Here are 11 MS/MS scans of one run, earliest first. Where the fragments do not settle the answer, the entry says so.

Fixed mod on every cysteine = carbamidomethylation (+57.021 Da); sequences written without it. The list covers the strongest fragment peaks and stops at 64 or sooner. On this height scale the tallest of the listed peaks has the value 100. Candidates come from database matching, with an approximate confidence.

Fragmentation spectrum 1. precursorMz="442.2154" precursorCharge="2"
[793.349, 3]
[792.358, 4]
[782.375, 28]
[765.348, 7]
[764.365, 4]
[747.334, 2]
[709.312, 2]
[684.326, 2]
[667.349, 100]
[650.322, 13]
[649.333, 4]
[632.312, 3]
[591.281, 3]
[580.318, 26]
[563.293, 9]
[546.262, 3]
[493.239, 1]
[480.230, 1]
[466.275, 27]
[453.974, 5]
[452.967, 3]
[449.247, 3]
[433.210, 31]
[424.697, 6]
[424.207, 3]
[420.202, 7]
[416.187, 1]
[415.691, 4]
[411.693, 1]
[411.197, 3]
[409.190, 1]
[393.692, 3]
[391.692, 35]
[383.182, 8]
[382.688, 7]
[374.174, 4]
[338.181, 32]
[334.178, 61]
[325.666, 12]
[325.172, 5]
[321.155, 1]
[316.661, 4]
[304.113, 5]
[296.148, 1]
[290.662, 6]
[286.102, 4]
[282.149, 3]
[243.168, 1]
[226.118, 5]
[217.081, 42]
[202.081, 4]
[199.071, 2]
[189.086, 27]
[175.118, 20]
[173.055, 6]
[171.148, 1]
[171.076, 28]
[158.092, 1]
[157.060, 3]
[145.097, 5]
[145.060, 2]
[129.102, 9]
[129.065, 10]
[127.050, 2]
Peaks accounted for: [(667.349, "y5"), (334.178, "y5²⁺"), (217.081, "b2"), (391.692, "y6²⁺"), (338.181, "y2"), (433.210, "precursor-H2O²⁺"), (782.375, "y6"), (466.275, "y3"), (189.086, "a2"), (580.318, "y4"), (175.118, "y1"), (650.322, "y5-NH3"), (325.666, "y5-NH3²⁺"), (563.293, "y4-NH3"), (383.182, "y6-NH3²⁺"), (765.348, "y6-NH3"), (382.688, "y6-H2O²⁺"), (290.662, "y4²⁺"), (325.172, "y5-H2O²⁺"), (304.113, "b3"), (649.333, "y5-H2O"), (286.102, "b3-H2O"), (764.365, "y6-H2O"), (202.081, "int. SN"), (282.149, "y4-NH3²⁺"), (449.247, "y3-NH3"), (709.312, "b6"), (199.071, "b2-H2O"), (158.092, "y1-NH3"), (321.155, "y2-NH3"), (493.239, "int. SNKY")]
Potential peptides:
* TDSNKYR | confident, 99%
Modified residues: none
Formula: C36H58N12O14
Precursor mass error: -3.7 ppm
Species: Homo sapiens
Neutral mass: 882.416 Da

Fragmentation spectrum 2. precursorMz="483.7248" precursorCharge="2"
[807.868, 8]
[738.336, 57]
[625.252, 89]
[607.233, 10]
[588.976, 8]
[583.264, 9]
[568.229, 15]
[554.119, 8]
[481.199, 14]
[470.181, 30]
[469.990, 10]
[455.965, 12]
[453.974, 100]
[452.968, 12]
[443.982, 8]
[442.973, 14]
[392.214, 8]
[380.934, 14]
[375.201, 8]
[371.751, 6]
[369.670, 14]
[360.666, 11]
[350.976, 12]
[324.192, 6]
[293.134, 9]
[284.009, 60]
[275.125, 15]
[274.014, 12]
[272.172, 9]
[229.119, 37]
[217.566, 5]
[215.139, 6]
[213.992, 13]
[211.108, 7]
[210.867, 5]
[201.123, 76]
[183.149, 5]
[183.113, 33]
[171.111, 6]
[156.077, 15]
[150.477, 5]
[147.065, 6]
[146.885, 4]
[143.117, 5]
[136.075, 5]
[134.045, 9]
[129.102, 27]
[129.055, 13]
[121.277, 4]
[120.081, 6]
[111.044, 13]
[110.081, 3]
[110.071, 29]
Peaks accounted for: [(625.252, "y6"), (201.123, "a2"), (738.336, "y7"), (229.119, "b2"), (110.071, "immonium H"), (568.229, "y5"), (275.125, "y2-H2O"), (156.077, "y1"), (369.670, "y7²⁺"), (481.199, "y4"), (360.666, "y7-H2O²⁺"), (293.134, "y2"), (211.108, "b2-H2O"), (324.192, "b3-H2O"), (171.111, "int. LG"), (143.117, "int. LG-CO")]
Potential peptides:
* EVLGSGMHH | confident, 99%
Modified residues: none
Formula: C40H63N13O13S
Precursor mass error: -4.0 ppm
Species: Homo sapiens
Neutral mass: 965.435 Da

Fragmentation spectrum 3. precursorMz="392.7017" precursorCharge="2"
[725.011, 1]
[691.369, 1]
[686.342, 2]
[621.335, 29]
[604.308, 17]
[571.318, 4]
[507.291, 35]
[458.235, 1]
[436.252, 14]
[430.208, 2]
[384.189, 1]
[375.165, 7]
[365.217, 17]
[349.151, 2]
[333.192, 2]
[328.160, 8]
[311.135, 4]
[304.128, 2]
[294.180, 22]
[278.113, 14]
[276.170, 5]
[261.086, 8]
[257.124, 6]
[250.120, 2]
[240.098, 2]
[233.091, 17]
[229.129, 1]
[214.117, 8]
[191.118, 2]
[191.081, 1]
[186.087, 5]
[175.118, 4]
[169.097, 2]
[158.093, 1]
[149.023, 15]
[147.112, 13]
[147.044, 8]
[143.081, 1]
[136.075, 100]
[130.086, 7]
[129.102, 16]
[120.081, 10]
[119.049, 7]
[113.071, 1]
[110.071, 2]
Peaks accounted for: [(136.075, "immonium Y"), (507.291, "y5"), (621.335, "y6"), (294.180, "y2"), (365.217, "y3"), (604.308, "y6-NH3"), (129.102, "y1-H2O"), (436.252, "y4"), (278.113, "b2"), (147.112, "y1"), (120.081, "immonium F"), (261.086, "b2-NH3"), (328.160, "int. NAAA"), (214.117, "int. AAA"), (130.086, "y1-NH3"), (257.124, "int. NAA"), (276.170, "y2-H2O"), (186.087, "int. NA"), (349.151, "b3"), (250.120, "a2"), (384.189, "precursor-NH3²⁺"), (143.081, "int. AA"), (158.093, "int. NA-CO")]
Potential peptides:
* YNAAAFK | confident, 99%
Modified residues: none
Formula: C37H53N9O10
Precursor mass error: -3.4 ppm
Species: Homo sapiens
Neutral mass: 783.389 Da

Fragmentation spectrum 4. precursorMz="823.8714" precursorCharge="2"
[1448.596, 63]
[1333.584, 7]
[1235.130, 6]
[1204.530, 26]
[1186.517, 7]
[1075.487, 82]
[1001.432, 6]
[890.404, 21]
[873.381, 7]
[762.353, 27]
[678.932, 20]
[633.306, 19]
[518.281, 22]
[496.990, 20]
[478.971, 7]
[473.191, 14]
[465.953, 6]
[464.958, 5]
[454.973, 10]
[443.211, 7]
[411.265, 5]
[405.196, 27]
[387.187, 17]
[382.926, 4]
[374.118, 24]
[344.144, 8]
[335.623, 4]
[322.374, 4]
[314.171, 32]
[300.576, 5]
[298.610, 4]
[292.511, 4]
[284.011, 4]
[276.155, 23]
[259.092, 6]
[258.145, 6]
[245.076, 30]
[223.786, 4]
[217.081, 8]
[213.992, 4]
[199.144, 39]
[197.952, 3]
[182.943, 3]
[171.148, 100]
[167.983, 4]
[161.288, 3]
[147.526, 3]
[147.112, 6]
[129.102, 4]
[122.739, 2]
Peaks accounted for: [(171.148, "a2"), (1075.487, "y9"), (1448.596, "y12"), (199.144, "b2"), (314.171, "b3"), (245.076, "int. DE"), (405.196, "y3"), (762.353, "y6"), (1204.530, "y10"), (374.118, "int. DEQ(deam)"), (276.155, "y2"), (518.281, "y4"), (890.404, "y7"), (633.306, "y5"), (387.187, "y3-H2O"), (217.081, "int. DE-CO"), (344.144, "int. VDE"), (873.381, "y7-NH3"), (1186.517, "y10-H2O"), (443.211, "b4"), (1333.584, "y11"), (1001.432, "y8-NH3"), (258.145, "y2-H2O"), (147.112, "y1"), (259.092, "int. EQ(deam)"), (129.102, "y1-H2O")]
Potential peptides:
* VVDEQ(deam)GQQEDLEEK | confident, 99%
Modified residues: deamidation on Q5
Formula: C67H107N17O31
Precursor mass error: -2.2 ppm
Species: Homo sapiens
Neutral mass: 1645.728 Da

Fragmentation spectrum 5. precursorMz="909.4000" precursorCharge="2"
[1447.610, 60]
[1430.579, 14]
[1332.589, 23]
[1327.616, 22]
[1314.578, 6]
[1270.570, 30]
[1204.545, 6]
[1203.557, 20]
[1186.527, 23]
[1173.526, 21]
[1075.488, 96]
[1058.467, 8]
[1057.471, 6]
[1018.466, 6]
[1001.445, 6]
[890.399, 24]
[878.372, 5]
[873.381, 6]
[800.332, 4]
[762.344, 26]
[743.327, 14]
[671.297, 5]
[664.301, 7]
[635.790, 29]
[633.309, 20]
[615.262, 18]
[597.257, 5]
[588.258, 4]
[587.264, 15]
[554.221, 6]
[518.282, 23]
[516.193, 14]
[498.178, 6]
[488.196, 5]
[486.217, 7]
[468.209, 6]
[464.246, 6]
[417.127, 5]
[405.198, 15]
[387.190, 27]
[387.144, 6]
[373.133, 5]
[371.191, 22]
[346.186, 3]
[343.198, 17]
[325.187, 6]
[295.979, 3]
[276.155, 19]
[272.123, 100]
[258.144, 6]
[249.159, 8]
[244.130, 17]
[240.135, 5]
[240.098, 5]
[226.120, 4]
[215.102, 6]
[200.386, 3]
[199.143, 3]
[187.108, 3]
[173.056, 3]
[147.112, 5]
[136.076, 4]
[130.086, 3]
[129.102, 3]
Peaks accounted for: [(272.123, "b3"), (1075.488, "y9"), (1447.610, "y12"), (387.190, "y3-H2O"), (762.344, "y6"), (890.399, "y7"), (1332.589, "y11"), (1186.527, "y10-NH3"), (518.282, "y4"), (371.191, "b4"), (633.309, "y5"), (1203.557, "y10"), (276.155, "y2"), (615.262, "b6"), (244.130, "a3"), (343.198, "a4"), (405.198, "y3"), (587.264, "a6"), (743.327, "b7"), (1430.579, "y12-NH3"), (1058.467, "y9-NH3"), (486.217, "b5"), (873.381, "y7-NH3"), (1001.445, "y8-NH3"), (1057.471, "y9-H2O"), (1018.466, "y8"), (215.102, "int. DV"), (1314.578, "y11-H2O"), (468.209, "b5-H2O"), (258.144, "y2-H2O"), (147.112, "y1"), (597.257, "b6-H2O"), (373.133, "int. DEQ"), (800.332, "b8"), (173.056, "b2"), (199.143, "int. VV"), (130.086, "y1-NH3"), (187.108, "int. DV-CO"), (129.102, "y1-H2O")]
Potential peptides:
* GDVVDEQGQQEDLEEK | confident, 99%
Modified residues: none
Formula: C73H116N20O34
Precursor mass error: -6.0 ppm
Species: Homo sapiens
Neutral mass: 1816.785 Da

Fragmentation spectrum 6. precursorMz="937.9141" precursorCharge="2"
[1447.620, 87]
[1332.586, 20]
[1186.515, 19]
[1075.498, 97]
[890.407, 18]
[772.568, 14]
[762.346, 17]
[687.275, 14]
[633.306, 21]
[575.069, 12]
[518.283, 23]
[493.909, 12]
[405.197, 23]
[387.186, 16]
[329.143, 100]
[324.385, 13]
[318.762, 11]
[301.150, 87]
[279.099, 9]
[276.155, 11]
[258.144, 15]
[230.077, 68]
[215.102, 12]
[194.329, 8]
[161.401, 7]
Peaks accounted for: [(329.143, "b4"), (1075.498, "y9"), (301.150, "a4"), (1447.620, "y12"), (230.077, "b3"), (405.197, "y3"), (518.283, "y4"), (633.306, "y5"), (1332.586, "y11"), (1186.515, "y10-NH3"), (890.407, "y7"), (762.346, "y6"), (387.186, "y3-H2O"), (258.144, "y2-H2O"), (215.102, "int. DV"), (276.155, "y2")]
Potential peptides:
* GGDVVDEQGQQEDLEEK | confident, 99%
Modified residues: none
Formula: C75H119N21O35
Precursor mass error: -2.2 ppm
Species: Homo sapiens
Neutral mass: 1873.814 Da

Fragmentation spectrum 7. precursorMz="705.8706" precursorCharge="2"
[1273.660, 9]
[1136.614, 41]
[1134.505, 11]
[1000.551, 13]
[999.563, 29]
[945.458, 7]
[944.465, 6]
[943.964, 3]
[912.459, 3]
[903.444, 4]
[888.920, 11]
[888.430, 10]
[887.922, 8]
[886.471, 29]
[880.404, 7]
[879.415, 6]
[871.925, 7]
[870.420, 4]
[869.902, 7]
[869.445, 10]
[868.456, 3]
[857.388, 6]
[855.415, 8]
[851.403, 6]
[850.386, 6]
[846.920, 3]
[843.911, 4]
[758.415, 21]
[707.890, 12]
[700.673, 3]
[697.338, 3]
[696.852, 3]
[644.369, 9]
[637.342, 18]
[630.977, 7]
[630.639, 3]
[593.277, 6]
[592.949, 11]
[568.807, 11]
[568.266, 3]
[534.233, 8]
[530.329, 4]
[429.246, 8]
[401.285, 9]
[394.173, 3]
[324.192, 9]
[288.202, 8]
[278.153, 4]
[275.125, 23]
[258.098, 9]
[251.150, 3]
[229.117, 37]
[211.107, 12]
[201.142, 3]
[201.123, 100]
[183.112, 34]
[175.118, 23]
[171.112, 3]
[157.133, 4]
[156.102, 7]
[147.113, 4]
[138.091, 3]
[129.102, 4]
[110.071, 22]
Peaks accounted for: [(1136.614, "y9"), (999.563, "y8"), (886.471, "y7"), (275.125, "b2"), (175.118, "y1"), (110.071, "immonium H"), (758.415, "y6"), (637.342, "y10²⁺"), (568.807, "y9²⁺"), (869.445, "y7-NH3"), (401.285, "y3"), (644.369, "y5"), (1273.660, "y10"), (288.202, "y2"), (530.329, "y4"), (394.173, "b3-H2O"), (868.456, "y7-H2O")]
Potential peptides:
* HHHLQNNELLR | confident, 99%
Modified residues: none
Formula: C60H95N23O17
Precursor mass error: -0.7 ppm
Species: Homo sapiens
Neutral mass: 1409.727 Da

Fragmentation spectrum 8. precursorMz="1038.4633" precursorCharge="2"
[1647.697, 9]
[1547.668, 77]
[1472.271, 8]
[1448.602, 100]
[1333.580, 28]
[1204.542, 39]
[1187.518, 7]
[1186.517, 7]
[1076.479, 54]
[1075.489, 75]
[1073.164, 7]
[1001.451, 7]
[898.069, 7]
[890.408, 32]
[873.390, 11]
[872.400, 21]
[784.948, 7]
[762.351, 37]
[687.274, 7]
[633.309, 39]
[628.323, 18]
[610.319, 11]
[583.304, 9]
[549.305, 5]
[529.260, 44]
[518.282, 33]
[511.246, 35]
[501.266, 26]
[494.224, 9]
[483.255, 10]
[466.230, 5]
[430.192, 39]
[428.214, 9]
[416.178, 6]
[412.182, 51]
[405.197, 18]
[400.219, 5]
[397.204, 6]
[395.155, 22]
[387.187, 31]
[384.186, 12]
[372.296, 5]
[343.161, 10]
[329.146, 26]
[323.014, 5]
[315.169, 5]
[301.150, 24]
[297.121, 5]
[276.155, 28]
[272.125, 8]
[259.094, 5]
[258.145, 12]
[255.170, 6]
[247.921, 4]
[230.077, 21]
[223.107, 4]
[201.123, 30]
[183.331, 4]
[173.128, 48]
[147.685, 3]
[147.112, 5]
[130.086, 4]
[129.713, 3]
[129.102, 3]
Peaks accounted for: [(1448.602, "y12"), (1547.668, "y13"), (1075.489, "y9"), (412.182, "b5-H2O"), (173.128, "a2"), (529.260, "b6"), (1204.542, "y10"), (430.192, "b5"), (633.309, "y5"), (762.351, "y6"), (511.246, "b6-H2O"), (518.282, "y4"), (890.408, "y7"), (387.187, "y3-H2O"), (201.123, "b2"), (276.155, "y2"), (1333.580, "y11"), (501.266, "a6"), (329.146, "int. GGDV"), (230.077, "int. GGD"), (872.400, "b9"), (405.197, "y3"), (628.323, "b7"), (258.145, "b3"), (610.319, "b7-H2O"), (873.390, "y7-NH3"), (343.161, "int. LGGD"), (272.125, "int. GDV"), (1187.518, "y10-NH3"), (1186.517, "b12"), (1001.451, "b10"), (147.112, "y1"), (259.094, "int. EQ(deam)"), (315.169, "b4"), (130.086, "y1-NH3"), (129.102, "y1-H2O")]
Potential peptides:
* SLGGDVVDEQ(deam)GQQEDLEEK | possible, 55%
* SLGGDVVDEQGQ(deam)QEDLEEK | possible, 40%
Species: Homo sapiens
Neutral mass: 2074.912 Da

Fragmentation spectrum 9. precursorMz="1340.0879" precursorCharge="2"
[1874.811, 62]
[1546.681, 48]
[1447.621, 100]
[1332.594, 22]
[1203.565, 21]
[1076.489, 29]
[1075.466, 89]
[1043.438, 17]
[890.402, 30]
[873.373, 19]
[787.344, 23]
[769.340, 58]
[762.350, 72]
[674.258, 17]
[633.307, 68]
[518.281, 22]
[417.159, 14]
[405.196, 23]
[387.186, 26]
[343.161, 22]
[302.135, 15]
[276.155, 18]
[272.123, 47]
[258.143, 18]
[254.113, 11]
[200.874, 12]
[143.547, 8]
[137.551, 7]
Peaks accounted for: [(1447.621, "y12"), (762.350, "y6"), (633.307, "y5"), (1874.811, "y17"), (1546.681, "y13"), (272.123, "b3-H2O"), (890.402, "y7"), (387.186, "y3-H2O"), (405.196, "y3"), (787.344, "b8-H2O"), (518.281, "y4"), (1332.594, "y11"), (343.161, "b4-H2O"), (1203.565, "y10"), (873.373, "y7-NH3"), (276.155, "y2"), (258.143, "y2-H2O"), (674.258, "b7-H2O"), (302.135, "int. TAE"), (417.159, "int. TAED")]
Potential peptides:
* STTAEDSLGGDVVDEQGQQEDLEEK | probable, 90%
Modified residues: none
Formula: C107H171N29O51
Precursor mass error: -2.5 ppm
Species: Homo sapiens
Neutral mass: 2678.161 Da

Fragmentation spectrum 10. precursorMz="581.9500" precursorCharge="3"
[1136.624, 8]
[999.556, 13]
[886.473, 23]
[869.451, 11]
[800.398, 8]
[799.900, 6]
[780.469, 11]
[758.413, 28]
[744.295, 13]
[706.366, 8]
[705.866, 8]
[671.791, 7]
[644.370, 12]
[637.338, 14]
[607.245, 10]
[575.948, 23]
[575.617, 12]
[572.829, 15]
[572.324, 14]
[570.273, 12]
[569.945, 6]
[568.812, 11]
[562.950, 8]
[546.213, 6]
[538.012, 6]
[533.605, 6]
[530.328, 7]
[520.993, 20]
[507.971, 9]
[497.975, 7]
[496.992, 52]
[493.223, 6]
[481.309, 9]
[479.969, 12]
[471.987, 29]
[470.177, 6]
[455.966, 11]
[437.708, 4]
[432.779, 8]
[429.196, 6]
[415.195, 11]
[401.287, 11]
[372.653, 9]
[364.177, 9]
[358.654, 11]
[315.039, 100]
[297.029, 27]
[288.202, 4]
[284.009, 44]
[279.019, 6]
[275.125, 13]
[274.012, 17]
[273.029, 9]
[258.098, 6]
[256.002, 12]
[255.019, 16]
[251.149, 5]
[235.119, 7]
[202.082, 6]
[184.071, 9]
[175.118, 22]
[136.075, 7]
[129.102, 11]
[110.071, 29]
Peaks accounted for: [(110.071, "immonium H"), (758.413, "y6"), (886.473, "y7"), (575.948, "precursor-NH3³⁺"), (175.118, "y1"), (637.338, "y10²⁺"), (744.295, "b7"), (999.556, "y8"), (575.617, "precursor-H2O³⁺"), (644.370, "y5"), (401.287, "y3"), (869.451, "y7-NH3"), (568.812, "y9²⁺"), (607.245, "b6"), (184.071, "b3-H2O"), (372.653, "b7²⁺"), (706.366, "y11²⁺ 13C"), (1136.624, "y9"), (800.398, "y13²⁺ 13C"), (705.866, "y11²⁺"), (530.328, "y4"), (671.791, "b12²⁺"), (429.196, "b8²⁺"), (533.605, "y13³⁺"), (493.223, "b9²⁺"), (799.900, "y13²⁺"), (470.177, "b5"), (202.082, "b3"), (288.202, "y2")]
Potential peptides:
* GSGMHHHLQNNELLR at M+1 | probable, 90%
Modified residues: none
Formula: C72H115N27O22S
Species: Homo sapiens
Neutral mass: 1742.828 Da (M+1 peak)

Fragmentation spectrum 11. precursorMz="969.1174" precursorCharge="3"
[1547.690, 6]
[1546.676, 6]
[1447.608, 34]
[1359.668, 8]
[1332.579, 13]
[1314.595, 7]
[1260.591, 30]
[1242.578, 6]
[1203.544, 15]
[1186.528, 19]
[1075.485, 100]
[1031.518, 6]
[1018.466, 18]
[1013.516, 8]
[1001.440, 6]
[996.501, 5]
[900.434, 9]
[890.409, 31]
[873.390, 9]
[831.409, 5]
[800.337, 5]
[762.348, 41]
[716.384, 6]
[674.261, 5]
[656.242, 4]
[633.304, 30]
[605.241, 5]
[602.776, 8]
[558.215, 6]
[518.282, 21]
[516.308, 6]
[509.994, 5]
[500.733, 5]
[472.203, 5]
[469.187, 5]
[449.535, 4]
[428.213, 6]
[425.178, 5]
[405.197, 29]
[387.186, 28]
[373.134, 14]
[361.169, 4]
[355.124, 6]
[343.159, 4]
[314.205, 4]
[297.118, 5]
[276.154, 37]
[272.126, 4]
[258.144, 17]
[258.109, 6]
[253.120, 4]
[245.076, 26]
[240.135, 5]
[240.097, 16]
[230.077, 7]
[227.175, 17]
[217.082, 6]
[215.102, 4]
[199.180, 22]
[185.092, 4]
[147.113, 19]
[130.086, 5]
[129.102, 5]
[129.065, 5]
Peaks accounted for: [(1075.485, "y9"), (762.348, "y6"), (276.154, "y2"), (1447.608, "y12"), (890.409, "y7"), (1260.591, "b13"), (633.304, "y5"), (405.197, "y3"), (387.186, "y3-H2O"), (245.076, "int. ED"), (199.180, "a2"), (518.282, "y4"), (1186.528, "y10-NH3"), (147.113, "y1"), (1018.466, "y8"), (258.144, "y2-H2O"), (227.175, "b2"), (240.097, "int. EQ-H2O"), (1203.544, "y10"), (373.134, "int. DEQ"), (1332.579, "y11"), (900.434, "b9-H2O"), (873.390, "y7-NH3"), (1013.516, "b10-H2O"), (1359.668, "b14"), (230.077, "int. GGD"), (1314.595, "y11-H2O"), (516.308, "b5"), (1001.440, "y8-NH3"), (1031.518, "b10"), (258.109, "int. EQ"), (1547.690, "y13 13C"), (217.082, "int. ED-CO"), (716.384, "b7"), (1546.676, "y13"), (1242.578, "b13-H2O"), (355.124, "int. DEQ-H2O"), (831.409, "b8"), (129.102, "y1-H2O"), (130.086, "y1-NH3"), (472.203, "int. VDEQ"), (500.733, "y8-H2O²⁺"), (215.102, "int. DV"), (343.159, "int. LGGD"), (314.205, "b3"), (361.169, "int. STTA")]
Potential peptides:
* LLSTTAEDSLGGDVVDEQGQQEDLEEK | confident, 99%
Modified residues: none
Formula: C119H193N31O53
Precursor mass error: -1.9 ppm
Species: Homo sapiens
Neutral mass: 2904.330 Da

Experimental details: The sample is from Homo sapiens. Fragmentation was done with HCD.